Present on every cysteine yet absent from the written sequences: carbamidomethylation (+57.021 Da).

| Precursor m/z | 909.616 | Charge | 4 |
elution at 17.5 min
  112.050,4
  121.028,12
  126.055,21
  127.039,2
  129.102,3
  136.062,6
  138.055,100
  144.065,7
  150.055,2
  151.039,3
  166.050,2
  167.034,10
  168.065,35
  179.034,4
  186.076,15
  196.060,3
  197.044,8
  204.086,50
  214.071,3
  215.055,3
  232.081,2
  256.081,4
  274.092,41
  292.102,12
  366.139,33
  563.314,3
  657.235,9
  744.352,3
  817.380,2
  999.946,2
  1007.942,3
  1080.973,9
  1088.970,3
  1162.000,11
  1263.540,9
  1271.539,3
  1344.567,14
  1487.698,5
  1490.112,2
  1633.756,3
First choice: unknown

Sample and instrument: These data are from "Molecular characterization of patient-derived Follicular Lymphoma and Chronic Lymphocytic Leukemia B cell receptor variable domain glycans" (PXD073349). Taxonomy: Homo sapiens. Recorded for this sample: material: B cell receptor immunoglobulin (gel band); isotype: IgM. Digest: trypsin. These spectra were measured on Orbitrap Exploris 480.